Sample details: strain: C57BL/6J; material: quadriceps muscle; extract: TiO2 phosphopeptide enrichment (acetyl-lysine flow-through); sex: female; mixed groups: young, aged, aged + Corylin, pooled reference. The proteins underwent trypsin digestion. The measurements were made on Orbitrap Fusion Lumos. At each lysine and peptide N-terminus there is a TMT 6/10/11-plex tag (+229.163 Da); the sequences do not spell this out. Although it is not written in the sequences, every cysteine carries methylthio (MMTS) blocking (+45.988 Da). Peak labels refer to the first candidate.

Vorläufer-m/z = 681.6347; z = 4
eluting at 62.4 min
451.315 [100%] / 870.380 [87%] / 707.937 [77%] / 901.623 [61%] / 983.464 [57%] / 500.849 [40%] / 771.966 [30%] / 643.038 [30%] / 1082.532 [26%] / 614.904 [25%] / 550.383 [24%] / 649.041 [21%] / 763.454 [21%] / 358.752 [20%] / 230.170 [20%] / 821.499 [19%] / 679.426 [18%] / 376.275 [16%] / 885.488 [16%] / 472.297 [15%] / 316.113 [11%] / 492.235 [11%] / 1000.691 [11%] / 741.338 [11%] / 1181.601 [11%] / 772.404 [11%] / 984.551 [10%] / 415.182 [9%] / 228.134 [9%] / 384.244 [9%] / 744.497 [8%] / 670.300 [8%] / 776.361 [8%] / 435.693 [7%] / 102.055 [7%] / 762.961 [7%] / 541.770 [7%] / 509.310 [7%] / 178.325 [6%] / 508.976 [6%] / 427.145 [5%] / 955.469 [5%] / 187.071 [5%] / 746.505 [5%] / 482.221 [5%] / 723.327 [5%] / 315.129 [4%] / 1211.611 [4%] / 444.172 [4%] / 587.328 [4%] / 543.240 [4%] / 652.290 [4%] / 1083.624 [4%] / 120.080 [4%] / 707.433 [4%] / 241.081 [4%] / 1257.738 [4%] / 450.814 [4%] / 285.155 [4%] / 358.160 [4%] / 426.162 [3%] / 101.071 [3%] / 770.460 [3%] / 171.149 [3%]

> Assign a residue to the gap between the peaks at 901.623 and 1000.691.
Spacing 99.068 -> valine (V), residue mass 99.068.

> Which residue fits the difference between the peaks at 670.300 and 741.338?
Here the gap is 71.038, a match for alanine (A) with its residue mass of 71.037.

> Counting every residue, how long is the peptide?
Residues: 19.

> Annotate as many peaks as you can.
immonium Q (101.071), immonium E (102.055), int GE (187.071), int VQ (228.134), cleaved tag (230.170), int VQG (285.155), int QGE (315.129), int GEE (316.113), int EEV (358.160), y1 (376.275), b2-H3PO4 (384.244), int GEEV (415.182), int QGEE (444.172), y4^2 (451.315), y9^3 (472.297), b2 (482.221), y5^2 (500.849), y6^2 (550.383), y7^2 (614.904), b4-H2O (652.290), b4 (670.300), y8^2 (679.426), y9^2 (707.937), b5-H2O (723.327), b5 (741.338), y10-H2O^2 (762.961), y10-NH3^2 (763.454), y10^2 (771.966), b6-H3PO4 (772.404), y11^2 (821.499), b6 (870.380), b7-H3PO4 (885.488), y4 (901.623), a7 (955.469), b7 (983.464), b8-H3PO4 (984.551), y5 (1000.691), b8 (1082.532), b9-H3PO4 (1083.624), b9 (1181.601)

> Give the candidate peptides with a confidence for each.
AT[+79.9663]STAELVVQGEEVVPAKK (fairly confident, 95%)

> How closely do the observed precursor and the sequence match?
Compared with the calculated m/z (681.6354), the error amounts to -1.1 ppm.

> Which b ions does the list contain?
b2, b4, b5, b6, b7, b8 and b9.

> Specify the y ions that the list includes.
y1, y4, y5, y6, y7, y8, y9, y10 and y11.